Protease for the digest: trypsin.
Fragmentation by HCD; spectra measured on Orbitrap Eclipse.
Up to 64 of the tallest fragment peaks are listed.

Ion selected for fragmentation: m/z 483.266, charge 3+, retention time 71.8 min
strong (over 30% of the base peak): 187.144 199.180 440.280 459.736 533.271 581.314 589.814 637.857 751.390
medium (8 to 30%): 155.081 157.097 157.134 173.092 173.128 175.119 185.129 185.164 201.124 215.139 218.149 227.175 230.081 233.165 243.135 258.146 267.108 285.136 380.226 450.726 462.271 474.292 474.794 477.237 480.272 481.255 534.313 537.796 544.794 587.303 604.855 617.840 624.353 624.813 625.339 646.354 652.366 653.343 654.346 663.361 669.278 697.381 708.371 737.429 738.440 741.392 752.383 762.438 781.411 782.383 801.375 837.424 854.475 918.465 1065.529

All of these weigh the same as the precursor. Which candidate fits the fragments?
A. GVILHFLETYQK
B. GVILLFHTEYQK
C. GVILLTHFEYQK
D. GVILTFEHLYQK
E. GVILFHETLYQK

E, namely GVILFHETLYQK.

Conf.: probable
Lower-ranked matches: GVLIFHETLYQK, unlikely
Marked peaks (top candidate): y7^2 459.736, y8^2 533.271, y9^2 589.814, b2 157.097, y7 918.465, y10^2 646.354, y6 781.411, y2-17 258.146, y8 1065.529, y5 652.366